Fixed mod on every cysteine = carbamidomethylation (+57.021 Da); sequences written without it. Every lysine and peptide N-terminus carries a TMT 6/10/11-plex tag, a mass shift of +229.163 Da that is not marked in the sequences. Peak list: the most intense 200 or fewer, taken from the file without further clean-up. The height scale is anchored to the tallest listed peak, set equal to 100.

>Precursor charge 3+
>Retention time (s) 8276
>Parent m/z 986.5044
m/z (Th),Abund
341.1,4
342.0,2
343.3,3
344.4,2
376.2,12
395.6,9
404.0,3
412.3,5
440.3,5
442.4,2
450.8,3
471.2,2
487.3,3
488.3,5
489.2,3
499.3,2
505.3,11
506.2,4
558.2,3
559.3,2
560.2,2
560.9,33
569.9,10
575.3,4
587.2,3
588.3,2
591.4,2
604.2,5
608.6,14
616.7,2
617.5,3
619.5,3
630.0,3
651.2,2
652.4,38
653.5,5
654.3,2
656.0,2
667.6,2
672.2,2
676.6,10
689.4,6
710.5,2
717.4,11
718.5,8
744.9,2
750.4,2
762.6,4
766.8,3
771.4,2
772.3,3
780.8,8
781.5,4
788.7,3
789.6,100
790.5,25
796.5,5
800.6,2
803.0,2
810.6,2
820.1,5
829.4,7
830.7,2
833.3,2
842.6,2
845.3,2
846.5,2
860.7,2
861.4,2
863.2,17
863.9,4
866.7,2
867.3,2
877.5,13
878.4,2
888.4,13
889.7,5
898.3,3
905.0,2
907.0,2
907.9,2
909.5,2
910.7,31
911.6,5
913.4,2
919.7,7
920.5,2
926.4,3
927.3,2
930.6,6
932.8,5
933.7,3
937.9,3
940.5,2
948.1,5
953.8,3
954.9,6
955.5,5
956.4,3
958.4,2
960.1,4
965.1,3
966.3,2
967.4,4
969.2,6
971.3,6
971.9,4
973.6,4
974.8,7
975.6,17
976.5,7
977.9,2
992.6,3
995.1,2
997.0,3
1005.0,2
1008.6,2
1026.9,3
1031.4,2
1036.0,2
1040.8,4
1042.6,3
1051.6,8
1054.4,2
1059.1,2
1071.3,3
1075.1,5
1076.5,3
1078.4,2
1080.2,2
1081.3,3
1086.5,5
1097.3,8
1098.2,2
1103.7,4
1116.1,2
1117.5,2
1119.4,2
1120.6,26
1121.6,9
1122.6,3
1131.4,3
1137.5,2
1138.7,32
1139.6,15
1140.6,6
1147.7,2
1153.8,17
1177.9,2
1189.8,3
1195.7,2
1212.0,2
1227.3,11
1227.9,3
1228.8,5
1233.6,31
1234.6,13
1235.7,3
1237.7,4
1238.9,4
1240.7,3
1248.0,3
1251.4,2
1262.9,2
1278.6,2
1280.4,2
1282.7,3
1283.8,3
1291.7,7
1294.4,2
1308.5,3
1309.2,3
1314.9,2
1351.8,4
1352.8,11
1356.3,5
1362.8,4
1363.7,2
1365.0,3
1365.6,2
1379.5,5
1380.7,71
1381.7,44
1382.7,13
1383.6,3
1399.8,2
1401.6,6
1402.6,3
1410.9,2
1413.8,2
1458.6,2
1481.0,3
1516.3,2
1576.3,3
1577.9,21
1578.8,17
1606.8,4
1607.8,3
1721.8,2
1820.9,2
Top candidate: ICTICNELFPENVYSVHFEK (firm)
Mods: only the fixed ones
Formula: C128[13C]8H207N29[15N]2O38S2
Calculated monoisotopic mass: 2956.4869 Da
Precursor mass error: +1.5 ppm
Share of listed intensity explained: 55%
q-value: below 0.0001
Protein: Activity-dependent neuroprotector homeobox protein (ADNP, Q9H2P0)
Position in protein: 448-467
Observed mass: 2956.491 Da
Residues the ladder does not order: C2-I4, N6-E7, P10-E11
Interpreted peaks: 376.2: y1 +K, 505.3: y2 +E, 652.4: y3 +F, 395.6: y4^2 +H, 888.4: y5 +V, 975.6: y6 +S, 1138.7: y7 +Y, 1237.7: y8 +V, 1351.8: y9 +N, 676.6: y9^2, 1577.9: y11 +PE, 863.2: y12^2 +F, 343.3: b1 +I, 717.4: b4 +CTI, 877.5: b5 +C, 1120.6: b7 +NE, 560.9: b7^2, 1233.6: b8 +L, 1380.7: b9 +F, 1606.8: b11 +PE, 910.7: b13^2 +NV, 1153.8: b17^2, 1227.3: b18^2 +F, 973.6: b6-H2O, 1362.8: b9-H2O, 1352.8: a9, 569.9: y7^2 or y12-H2O^3, 780.8: y11-H2O^2 or y11-NH3^2, 789.6: y4 or y11^2, 506.2: y2 M+1, 653.5: y3 M+1, 878.4: b5 M+1, 976.5: y6 M+1, 1139.6: y7 M+1, 1234.6: b8 M+1, 1238.9: y8 M+1, 1381.7: b9 M+1, 1578.8: y11 M+1, 1607.8: b11 M+1

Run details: This one is from Homo sapiens. Digestion enzyme: trypsin. Setup: Orbitrap Fusion, CID. Fragment tolerance: 0.5 m/z.